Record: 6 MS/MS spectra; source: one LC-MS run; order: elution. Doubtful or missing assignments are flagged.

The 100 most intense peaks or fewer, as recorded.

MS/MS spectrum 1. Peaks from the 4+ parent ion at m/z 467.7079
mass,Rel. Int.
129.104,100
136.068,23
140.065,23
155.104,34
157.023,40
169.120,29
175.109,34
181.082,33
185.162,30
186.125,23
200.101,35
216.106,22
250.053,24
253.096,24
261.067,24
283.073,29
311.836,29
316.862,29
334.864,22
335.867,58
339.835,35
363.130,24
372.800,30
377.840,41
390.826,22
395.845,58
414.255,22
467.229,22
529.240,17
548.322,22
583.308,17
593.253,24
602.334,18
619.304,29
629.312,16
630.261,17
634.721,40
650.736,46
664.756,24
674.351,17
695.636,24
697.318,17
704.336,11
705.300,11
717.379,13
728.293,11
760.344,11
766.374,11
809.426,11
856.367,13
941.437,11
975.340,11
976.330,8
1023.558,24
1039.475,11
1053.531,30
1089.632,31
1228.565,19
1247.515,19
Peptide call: unassigned

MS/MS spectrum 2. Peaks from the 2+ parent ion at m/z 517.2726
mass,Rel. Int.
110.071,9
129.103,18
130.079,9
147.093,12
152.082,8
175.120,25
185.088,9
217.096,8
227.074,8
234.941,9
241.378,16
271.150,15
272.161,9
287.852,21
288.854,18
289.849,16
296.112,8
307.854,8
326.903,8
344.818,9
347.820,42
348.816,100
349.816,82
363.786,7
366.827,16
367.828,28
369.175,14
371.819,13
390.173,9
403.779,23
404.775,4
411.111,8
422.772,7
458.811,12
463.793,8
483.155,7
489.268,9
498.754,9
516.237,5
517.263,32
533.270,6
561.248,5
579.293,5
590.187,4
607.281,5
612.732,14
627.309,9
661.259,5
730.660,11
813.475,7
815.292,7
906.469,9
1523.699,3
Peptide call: unassigned

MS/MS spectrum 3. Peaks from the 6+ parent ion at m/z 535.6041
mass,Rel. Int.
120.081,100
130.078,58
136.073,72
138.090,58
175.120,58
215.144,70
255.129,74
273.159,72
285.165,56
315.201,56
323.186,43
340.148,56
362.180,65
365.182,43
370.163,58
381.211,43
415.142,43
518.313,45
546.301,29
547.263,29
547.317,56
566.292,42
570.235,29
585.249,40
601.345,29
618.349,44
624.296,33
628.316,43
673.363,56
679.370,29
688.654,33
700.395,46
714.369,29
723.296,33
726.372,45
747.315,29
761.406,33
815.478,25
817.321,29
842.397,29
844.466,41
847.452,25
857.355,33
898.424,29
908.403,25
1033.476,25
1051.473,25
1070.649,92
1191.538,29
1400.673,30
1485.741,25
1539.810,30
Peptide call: unidentified

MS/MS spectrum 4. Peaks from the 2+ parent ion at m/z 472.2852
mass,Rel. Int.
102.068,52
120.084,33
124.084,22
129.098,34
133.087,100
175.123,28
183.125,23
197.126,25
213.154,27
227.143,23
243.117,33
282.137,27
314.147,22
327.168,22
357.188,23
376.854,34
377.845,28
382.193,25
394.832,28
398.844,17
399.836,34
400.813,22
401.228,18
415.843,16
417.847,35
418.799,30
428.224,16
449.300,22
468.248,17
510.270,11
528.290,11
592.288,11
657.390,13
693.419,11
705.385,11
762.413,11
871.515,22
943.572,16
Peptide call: no reliable match

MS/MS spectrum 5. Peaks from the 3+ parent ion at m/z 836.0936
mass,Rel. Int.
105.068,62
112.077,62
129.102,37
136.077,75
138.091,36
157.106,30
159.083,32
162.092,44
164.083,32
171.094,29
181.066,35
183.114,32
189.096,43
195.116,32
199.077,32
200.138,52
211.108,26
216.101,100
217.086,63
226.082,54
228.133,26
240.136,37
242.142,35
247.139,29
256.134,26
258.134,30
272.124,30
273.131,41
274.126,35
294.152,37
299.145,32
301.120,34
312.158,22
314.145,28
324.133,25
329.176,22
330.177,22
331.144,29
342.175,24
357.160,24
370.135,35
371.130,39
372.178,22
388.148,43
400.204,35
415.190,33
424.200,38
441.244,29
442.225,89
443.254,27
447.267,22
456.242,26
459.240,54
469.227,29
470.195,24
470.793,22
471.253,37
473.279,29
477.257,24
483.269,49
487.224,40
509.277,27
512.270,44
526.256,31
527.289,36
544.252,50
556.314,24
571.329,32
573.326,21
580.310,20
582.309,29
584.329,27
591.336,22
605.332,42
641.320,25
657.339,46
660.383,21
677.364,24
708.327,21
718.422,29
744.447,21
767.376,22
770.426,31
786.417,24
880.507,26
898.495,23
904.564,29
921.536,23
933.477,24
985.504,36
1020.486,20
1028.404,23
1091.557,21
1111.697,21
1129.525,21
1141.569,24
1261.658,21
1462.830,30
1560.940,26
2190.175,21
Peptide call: SQGDVIGASGAAEKIAEYLASENLI 0.60; or anything else 0.40
Matched peaks: b2 (216.10) | immonium Y (136.08) | b4 (388.15) | b5 (487.22) | y4-17 (471.25) | b4-18 (370.14) | b5-17 (470.20)

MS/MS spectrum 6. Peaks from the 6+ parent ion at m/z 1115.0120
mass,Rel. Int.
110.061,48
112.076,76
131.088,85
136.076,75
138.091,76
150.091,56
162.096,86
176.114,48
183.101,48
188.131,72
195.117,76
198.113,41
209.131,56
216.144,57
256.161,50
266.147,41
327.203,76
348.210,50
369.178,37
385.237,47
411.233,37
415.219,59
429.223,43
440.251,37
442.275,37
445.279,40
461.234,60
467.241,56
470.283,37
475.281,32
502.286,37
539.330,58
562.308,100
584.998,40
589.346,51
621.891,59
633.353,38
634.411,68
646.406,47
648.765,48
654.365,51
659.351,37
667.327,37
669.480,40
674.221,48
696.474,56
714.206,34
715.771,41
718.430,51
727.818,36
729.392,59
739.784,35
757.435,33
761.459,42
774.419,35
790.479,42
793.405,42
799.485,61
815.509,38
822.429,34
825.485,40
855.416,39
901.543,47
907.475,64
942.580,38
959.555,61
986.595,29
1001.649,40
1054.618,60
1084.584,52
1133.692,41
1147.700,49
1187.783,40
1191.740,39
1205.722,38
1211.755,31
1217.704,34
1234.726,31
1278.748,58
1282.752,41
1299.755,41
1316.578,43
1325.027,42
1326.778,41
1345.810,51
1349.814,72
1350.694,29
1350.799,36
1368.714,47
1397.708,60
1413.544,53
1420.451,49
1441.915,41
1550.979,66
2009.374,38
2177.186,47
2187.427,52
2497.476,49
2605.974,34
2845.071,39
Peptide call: none found

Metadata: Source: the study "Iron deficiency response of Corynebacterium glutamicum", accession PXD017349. The sample comes from Corynebacterium glutamicum ATCC 13032. The study examines how the soil bacterium Corynebacterium glutamicum adjusts its proteome to iron limitation during growth in glucose minimal medium. Wild-type cells were grown with regular (36 µM) or low (1 µM) iron in biological triplicates, with technical replicates, and harvested in late exponential phase. They were analysed by shotgun nanoLC-MS/MS and SWATH-MS quantification. Sample details: strain: ATCC 13032; genotype: wild type; material: cells; medium: glucose minimal medium; time: late exponential phase; treatment: regular iron; dose: 36 µM iron. Cleaved with trypsin. The mass spectrometer was TripleTOF 6600.